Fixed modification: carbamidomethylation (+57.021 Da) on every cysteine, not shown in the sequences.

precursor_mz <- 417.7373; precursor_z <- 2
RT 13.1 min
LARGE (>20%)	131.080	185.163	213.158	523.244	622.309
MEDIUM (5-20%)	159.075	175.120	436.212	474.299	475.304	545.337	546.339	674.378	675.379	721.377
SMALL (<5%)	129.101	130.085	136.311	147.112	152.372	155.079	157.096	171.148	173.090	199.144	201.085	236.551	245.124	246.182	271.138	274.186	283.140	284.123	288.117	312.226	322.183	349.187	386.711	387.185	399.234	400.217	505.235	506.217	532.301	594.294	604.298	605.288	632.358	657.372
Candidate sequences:
1. IVVSSSSR | 99%
Chemical formula: C34H63N11O13; Monoisotopic mass: 833.4607 Da; Error: -0.8 ppm; Share of listed intensity explained: 63%; Residues whose order the peaks leave open: none
Peak labels:
m/z 175.120: y1
m/z 349.187: y3
m/z 436.212: y4
m/z 523.244: y5
m/z 622.309: y6
m/z 721.377: y7
m/z 213.158: b2
m/z 312.226: b3
m/z 245.124: y2-NH3
m/z 505.235: y5-H2O
m/z 506.217: y5-NH3
m/z 604.298: y6-H2O
m/z 605.288: y6-NH3
m/z 185.163: a2
m/z 171.148: int VV-CO
m/z 199.144: int VV

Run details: Digestion enzyme: trypsin. For these measurements the instrument was Orbitrap Exploris 480 and fragmentation was done by HCD.